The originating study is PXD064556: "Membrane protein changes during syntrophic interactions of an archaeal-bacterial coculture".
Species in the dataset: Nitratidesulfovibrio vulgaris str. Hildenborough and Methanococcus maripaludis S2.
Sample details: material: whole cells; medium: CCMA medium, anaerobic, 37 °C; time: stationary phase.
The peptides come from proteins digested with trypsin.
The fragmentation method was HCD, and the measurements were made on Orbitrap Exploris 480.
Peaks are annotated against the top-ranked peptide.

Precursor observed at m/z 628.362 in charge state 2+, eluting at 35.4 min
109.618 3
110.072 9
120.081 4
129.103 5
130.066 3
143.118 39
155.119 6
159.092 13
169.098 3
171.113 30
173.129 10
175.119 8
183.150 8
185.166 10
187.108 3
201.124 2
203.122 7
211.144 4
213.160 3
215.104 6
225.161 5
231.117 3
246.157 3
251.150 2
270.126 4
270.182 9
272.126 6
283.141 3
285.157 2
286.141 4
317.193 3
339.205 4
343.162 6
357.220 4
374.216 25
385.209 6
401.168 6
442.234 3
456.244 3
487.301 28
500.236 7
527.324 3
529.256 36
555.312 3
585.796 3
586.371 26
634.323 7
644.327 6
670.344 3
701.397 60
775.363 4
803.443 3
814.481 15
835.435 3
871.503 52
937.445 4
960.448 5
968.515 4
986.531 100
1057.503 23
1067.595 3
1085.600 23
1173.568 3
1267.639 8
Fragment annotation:
175.12: y1 +R
246.16: y2 +A
317.19: y3 +A
374.22: y4 +G
487.30: y5 +L
586.37: y6 +V
701.40: y7 +D
814.48: y8 +L
871.50: y9 +G
986.53: y10 +D
1085.60: y11 +V
171.11: b2 +GL
270.18: b3 +V
385.21: b4 +D
442.23: b5 +G
555.31: b6 +L
670.34: b7 +D
968.52: y10-18
1067.60: y11-18
143.12: a2
527.32: a6
185.17: internal-LV-28
187.11: internal-VD-28
213.16: internal-LV
215.10: internal-VD
272.13: internal-VDG
286.14: internal-DGL
401.17: internal-DGLD
Peptide: GLVDGLDVLGAAR
Chance of being right: 0.99
Modifications: none | Chemical formula: C54H94N16O18 | Protein: Carbohydrate kinase, PfkB family (DVU_0988, Q72DE1) | Protein positions: 261-273 | Protein's organism: Nitratidesulfovibrio vulgaris | Precursor neutral mass: 1254.709 Da | Order not shown by the fragments: G1-L2
Apparently also in the isolation window: VMWTVPLPGQMGFHQR (3+), giving b2 231.12, y5 644.33, y8 960.45, y9 1057.50, y11 1267.64